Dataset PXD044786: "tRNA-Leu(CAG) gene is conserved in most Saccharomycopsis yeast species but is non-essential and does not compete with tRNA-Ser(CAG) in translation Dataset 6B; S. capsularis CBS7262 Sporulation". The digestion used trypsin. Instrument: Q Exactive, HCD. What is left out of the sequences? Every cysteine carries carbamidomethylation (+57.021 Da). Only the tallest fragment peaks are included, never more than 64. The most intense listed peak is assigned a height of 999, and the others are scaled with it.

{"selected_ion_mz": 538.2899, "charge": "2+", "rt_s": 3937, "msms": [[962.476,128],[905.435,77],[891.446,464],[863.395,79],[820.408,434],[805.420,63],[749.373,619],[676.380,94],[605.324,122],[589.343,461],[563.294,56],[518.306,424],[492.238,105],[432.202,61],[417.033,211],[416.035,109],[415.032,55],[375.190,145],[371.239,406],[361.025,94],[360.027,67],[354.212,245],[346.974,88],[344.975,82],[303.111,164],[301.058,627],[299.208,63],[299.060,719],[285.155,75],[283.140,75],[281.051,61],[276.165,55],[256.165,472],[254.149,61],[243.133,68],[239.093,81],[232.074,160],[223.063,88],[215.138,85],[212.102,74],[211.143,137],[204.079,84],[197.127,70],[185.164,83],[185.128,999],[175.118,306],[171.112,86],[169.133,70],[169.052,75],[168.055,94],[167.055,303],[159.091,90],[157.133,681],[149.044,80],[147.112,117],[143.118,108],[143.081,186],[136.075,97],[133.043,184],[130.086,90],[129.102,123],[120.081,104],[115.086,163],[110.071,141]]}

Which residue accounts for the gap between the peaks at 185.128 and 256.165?
The gap amounts to 71.037; the matching residue is alanine (A) at residue mass 71.037.

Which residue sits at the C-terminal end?
Arginine (R).

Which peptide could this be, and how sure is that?
1. LAAACAFPVR, very strong, 99%

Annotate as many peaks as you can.
185.128 b2, 157.133 a2, 749.373 y6, 256.165 b3, 891.446 y8, 589.343 y5, 820.408 y7, 518.306 y4, 371.239 y3, 175.118 y1, 354.212 y3-NH3, 143.081 int(AA), 133.043 Imm-C(cam), 303.111 int(AAC), 115.086 int(AA-CO), 232.074 int(AC), 375.190 y6(2+), 962.476 y9, 120.081 Imm-F, 204.079 int(AC-CO), 169.133 int(PV-CO), 197.127 int(PV)